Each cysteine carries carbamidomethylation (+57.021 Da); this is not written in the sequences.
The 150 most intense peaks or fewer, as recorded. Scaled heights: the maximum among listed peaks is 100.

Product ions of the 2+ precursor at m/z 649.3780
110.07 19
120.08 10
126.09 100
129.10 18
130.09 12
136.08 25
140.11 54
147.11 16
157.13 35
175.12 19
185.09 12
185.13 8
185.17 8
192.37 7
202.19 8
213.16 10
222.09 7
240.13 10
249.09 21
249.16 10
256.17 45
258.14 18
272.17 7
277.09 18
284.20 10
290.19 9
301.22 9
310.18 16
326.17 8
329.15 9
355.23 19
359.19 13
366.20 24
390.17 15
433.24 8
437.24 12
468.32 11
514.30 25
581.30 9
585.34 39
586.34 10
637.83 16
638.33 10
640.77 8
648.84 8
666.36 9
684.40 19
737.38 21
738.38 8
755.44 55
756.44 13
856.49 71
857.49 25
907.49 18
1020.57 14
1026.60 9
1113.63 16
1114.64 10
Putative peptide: AISK[Acetyl]TAVAPIER (0.99)
Explained intensity: 44%; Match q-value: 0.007; Source protein: ADP/ATP translocase 2 (Slc25a5, P51881); Position in protein: 20-31; Precursor neutral mass: 1296.741 Da; Cleavage: one end was not made by the enzyme
Identified fragments: 175.12 y1, 514.30 y4, 585.34 y5, 684.40 y6, 755.44 y7, 856.49 y8, 1026.60 y9, 1113.63 y10, 185.13 b2, 157.13 a2, 359.19 int(SK[Acetyl]T), 126.09 immonium K(ac)-NH3, 586.34 y5 M+1, 756.44 y7 M+1, 857.49 y8 M+1, 1114.64 y10 M+1

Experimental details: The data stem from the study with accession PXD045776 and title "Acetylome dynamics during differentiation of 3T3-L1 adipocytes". Sample species: Mus musculus. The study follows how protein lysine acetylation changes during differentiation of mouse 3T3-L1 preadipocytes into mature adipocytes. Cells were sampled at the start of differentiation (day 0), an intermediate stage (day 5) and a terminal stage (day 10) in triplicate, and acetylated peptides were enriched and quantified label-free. Conditions of this sample: strain: 3T3-L1; material: differentiating adipocyte cells; extract: acetyl-lysine peptide immunoaffinity enrichment. Protease used: trypsin. For these measurements the instrument was Q Exactive HF.